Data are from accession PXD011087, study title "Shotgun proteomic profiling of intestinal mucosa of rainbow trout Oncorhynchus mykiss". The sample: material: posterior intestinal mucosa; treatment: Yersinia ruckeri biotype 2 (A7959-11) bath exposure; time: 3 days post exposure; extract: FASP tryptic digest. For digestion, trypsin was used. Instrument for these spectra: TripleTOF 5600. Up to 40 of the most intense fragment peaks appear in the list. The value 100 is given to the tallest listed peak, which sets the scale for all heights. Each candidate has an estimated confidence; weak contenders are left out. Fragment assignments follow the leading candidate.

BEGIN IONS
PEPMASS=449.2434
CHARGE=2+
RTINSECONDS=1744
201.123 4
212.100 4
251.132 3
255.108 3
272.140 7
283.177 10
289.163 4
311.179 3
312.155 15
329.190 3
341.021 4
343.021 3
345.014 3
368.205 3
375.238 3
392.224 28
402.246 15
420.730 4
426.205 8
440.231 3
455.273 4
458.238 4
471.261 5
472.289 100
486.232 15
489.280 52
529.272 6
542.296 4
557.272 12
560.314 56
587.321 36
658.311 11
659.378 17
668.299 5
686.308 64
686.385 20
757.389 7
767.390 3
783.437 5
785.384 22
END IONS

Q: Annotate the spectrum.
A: y3 375.238 | y4 472.289 | y5 587.321 | y6 686.385 | y7 783.437 | y7^2 392.224 | y8^2 420.730 | b3 212.100 | b5 426.205 | p-H2O^2 440.231 | internal PVD 312.155

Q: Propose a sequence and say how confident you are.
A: GGPVDPSLR
Assignment confidence: secure

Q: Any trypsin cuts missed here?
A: Missed sites: 0.

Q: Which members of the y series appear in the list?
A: y3, y4, y5, y6, y7 and y8.

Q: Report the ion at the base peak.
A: It is y4 at m/z 472.289: the last 4 residues (PSLR), charge 1+.

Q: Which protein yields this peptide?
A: Fatty-acid amide hydrolase 1 (LOC110524068, A0A8K9WQ68), residues 411 to 419; number of other genes with the same peptide: 1.